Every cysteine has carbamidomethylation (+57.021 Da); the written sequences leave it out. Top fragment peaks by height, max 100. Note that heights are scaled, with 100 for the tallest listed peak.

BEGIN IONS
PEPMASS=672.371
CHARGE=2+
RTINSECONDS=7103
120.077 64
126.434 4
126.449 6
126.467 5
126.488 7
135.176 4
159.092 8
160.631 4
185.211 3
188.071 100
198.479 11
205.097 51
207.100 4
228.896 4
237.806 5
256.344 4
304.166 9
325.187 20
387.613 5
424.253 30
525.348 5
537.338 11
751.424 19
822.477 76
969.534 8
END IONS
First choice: NPIVIVDAFAVW
Estimated confidence: almost certain
PTMs: none; Formula: C66H98N14O16; Matched intensity: 50%; Backbone bonds with an ion: 8 of 11; Measured neutral mass: 1342.727 Da; Order taken from the database: N1-I3, V6-D7
Labelled peaks: immonium W (159.092) | y1 (205.097) | y2 (304.166) | b3 (325.187) | b4 (424.253) | b5 (537.338) | b7 (751.424) | b8 (822.477) | b9 (969.534)

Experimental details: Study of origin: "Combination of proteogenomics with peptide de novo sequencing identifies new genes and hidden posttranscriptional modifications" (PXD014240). Organism: Sordaria macrospora. The sample: strain: R19027 (wild type); genotype: wild type; genome: PRJNA391581; material: mycelium; time: 7 days; medium: BMM liquid medium; method: trypsin digestion, pH 8. The proteins had been digested by trypsin.